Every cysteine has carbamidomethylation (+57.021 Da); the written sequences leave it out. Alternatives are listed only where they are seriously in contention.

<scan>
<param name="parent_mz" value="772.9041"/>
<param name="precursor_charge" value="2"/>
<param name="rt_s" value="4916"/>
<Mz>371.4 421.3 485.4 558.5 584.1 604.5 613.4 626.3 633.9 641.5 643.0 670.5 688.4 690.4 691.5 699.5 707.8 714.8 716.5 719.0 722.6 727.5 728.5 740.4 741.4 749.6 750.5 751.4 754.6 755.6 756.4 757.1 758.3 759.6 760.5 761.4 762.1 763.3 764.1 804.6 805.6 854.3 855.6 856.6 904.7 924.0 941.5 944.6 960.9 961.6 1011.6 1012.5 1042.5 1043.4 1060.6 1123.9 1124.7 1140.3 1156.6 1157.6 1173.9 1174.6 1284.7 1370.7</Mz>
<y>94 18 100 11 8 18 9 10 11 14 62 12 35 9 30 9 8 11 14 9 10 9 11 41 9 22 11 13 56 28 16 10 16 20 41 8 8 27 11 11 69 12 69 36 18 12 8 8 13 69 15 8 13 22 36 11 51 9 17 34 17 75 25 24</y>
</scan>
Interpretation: IFCYGVNSLNPVR[Label:13C(6)]
Posterior probability: 99%
Mods: a heavy SILAC label on R13
Calculated mass: 1543.7913 Da
Matched intensity: 31%
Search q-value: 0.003
Protein's organism: Saccharomyces cerevisiae
Measured neutral mass: 1543.794 Da
Order not fixed by the main ion series: L9-R13
Assignments:
421.3  b3+
604.5  y5+
613.4  a5+
641.5  b5+
643.0  y11++
691.5  y6+
716.5  y12++
740.4  b6+
741.4  b6+ isotope
805.6  y7+
854.3  b7+
904.7  y8+
941.5  b8+
944.6  y9-NH3+
961.6  y9+
1124.7  y10+
1284.7  y11+

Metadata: Sampled organism(s): Saccharomyces cerevisiae. Recorded for this sample: run type: fraction series; material: mother cells; time: one synchronized cell cycle from virgin G1 cells; fraction: 22. Protein cleavage by trypsin. Recorded on LTQ Orbitrap. Low-resolution MS/MS; allow 0.5 m/z on fragment masses.